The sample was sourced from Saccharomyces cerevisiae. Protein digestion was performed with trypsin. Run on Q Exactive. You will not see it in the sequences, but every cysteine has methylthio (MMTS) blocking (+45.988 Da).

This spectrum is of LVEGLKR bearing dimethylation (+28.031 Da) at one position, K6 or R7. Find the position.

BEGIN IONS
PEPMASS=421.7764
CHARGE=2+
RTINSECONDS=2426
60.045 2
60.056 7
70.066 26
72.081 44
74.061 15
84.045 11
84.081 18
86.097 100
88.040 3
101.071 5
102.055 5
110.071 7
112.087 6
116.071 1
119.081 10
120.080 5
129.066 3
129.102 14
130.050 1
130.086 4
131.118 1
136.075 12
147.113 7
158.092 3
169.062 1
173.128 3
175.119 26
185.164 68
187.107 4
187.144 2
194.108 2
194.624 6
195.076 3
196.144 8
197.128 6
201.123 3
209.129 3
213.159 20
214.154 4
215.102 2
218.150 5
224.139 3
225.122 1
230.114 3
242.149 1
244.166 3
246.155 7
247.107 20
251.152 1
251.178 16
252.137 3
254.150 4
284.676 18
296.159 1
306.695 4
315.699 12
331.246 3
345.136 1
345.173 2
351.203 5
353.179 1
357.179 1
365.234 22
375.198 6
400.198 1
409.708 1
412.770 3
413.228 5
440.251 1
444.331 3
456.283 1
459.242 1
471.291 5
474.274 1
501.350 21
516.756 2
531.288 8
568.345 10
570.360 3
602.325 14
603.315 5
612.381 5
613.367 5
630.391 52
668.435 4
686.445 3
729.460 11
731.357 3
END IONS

When tested against y1 at 175.119 and b6 at 668.435, the placement at K6 holds and the placement at R7 does not. K6 is the modified position, so the peptide reads LVEGLK[+28.0313]R.

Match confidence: 90%
Matched peaks: {"y1": 175.119, "y2": 331.246, "y3": 444.331, "y4": 501.350, "y4++": 251.178, "y5": 630.391, "y5++": 315.699, "y6": 729.460, "y6++": 365.234, "b2": 213.159, "b6": 668.435, "y1-NH3": 158.092, "y5-H2O": 612.381, "y5-NH3": 613.367, "y5-H2O++": 306.695, "a2": 185.164, "prec-H2O++": 412.770, "EGLK[+28.0313] internal": 456.283, "imm. V": 72.081, "imm. E-H2O": 84.045, "imm. L/I": 86.097, "imm. E": 102.055, "imm. R-NH3": 112.087}